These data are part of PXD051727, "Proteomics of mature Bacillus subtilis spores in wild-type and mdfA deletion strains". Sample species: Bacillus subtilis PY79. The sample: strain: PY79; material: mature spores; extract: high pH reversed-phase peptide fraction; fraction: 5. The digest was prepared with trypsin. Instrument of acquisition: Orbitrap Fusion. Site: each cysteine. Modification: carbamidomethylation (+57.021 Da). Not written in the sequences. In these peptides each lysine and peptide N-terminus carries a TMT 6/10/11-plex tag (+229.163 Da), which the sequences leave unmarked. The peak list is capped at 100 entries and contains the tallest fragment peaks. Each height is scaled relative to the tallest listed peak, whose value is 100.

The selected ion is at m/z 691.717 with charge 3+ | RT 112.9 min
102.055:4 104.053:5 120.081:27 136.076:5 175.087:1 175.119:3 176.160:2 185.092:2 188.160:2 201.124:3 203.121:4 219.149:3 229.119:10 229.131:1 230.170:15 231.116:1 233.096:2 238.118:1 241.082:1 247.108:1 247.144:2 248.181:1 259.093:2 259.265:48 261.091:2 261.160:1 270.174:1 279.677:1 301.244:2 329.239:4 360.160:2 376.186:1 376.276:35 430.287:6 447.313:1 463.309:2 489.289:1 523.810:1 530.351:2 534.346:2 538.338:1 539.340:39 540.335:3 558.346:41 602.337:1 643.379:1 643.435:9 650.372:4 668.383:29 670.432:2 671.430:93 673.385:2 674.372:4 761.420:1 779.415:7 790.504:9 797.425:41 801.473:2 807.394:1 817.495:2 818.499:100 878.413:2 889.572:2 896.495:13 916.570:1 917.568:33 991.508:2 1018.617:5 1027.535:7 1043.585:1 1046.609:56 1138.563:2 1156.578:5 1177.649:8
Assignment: VTQLFVEMVEEYK
Confidence: 0.99
Alternatives: none in contention
Matched intensity: 87%
Bond coverage: 12 of 12
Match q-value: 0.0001
Protein's organism: Bacillus subtilis
Order not fixed by the main ion series: none
Assignments:
  102.055 Imm-E
  104.053 Imm-M
  120.081 Imm-F
  136.076 Imm-Y
  201.124 internal VE-CO
  203.121 internal MV-CO
  219.149 internal FV-CO
  229.119 internal VE
  230.170 whole tag
  231.116 internal MV
  233.096 internal EM-CO
  241.082 internal EE-H2O
  247.144 internal FV
  259.093 internal EE
  261.091 internal EM
  261.160 internal LF
  270.174 y2^2
  301.244 a1
  329.239 b1
  360.160 internal VEM
  376.186 internal FVE
  376.276 y1
  430.287 b2
  530.351 a3
  539.340 y2
  540.335 b3-H2O
  558.346 b3
  643.435 a4
  650.372 y3-H2O
  668.383 y3
  671.430 b4
  779.415 y4-H2O
  790.504 a5
  797.425 y4
  801.473 b5-NH3
  818.499 b5
  889.572 a6
  896.495 y5
  917.568 b6
  1018.617 a7
  1027.535 y6
  1046.609 b7
  1138.563 y7-H2O
  1156.578 y7
  1177.649 b8